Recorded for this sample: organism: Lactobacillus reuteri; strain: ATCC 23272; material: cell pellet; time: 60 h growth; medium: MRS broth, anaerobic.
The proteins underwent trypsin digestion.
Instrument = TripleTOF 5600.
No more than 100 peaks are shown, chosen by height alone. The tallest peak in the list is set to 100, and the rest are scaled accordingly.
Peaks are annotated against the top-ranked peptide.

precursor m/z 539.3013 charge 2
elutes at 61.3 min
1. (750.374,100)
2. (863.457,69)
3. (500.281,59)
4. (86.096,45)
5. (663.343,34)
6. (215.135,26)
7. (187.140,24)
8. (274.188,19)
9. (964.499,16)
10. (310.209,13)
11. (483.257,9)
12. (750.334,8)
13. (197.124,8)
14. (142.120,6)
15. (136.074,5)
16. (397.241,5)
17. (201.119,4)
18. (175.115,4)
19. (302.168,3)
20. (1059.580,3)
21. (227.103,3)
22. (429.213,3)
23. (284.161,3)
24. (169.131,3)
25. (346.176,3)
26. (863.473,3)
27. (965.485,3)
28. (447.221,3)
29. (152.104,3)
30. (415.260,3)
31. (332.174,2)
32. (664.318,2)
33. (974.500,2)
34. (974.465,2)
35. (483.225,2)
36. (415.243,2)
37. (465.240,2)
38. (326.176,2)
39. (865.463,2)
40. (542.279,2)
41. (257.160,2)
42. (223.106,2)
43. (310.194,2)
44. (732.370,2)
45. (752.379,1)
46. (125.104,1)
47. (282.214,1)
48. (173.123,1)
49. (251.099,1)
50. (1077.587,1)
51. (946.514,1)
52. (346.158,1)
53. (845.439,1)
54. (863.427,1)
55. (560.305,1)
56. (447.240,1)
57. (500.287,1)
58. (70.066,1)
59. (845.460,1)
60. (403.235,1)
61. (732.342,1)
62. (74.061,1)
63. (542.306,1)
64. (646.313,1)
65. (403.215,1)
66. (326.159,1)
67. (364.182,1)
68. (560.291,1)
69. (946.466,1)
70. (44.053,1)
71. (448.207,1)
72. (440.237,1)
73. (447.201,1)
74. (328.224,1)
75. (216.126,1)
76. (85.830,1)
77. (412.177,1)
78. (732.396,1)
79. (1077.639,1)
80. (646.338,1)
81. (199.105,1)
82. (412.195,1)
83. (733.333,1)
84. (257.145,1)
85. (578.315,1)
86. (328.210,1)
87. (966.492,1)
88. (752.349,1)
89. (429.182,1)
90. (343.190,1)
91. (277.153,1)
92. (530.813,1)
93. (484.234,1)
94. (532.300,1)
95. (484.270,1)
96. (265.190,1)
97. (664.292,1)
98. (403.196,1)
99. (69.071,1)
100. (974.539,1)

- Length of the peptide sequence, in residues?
  It has 9 residues.

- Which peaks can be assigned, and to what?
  {"175.115": "y1 +R", "274.188": "y2 +V", "403.235": "y3 +E", "500.281": "y4 +P", "663.343": "y5 +Y", "332.174": "y5²⁺", "750.374": "y6 +S", "863.457": "y7 +I", "964.499": "y8 +T", "215.135": "b2 +LT", "328.224": "b3 +I", "415.260": "b4 +S", "578.315": "b5 +Y", "257.160": "y2-NH3", "483.257": "y4-NH3", "646.313": "y5-NH3", "732.370": "y6-H2O", "733.333": "y6-NH3", "845.460": "y7-H2O", "946.514": "y8-H2O", "197.124": "b2-H2O", "310.209": "b3-H2O", "397.241": "b4-H2O", "560.305": "b5-H2O", "187.140": "a2", "1077.587": "p", "199.105": "int. PE-CO", "201.119": "int. IS", "223.106": "int. SY-CO", "227.103": "int. PE", "251.099": "int. SY", "284.161": "int. TIS-H2O", "302.168": "int. TIS", "346.176": "int. ISY-H2O", "364.182": "int. ISY", "70.066": "imm P", "74.061": "imm T", "86.096": "imm L/I", "136.074": "imm Y"}

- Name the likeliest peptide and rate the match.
  1. LTISYPEVR | 0.99

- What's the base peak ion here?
  At m/z 750.374 the ion is y6, which denotes the last 6 residues (SYPEVR), charge 1+.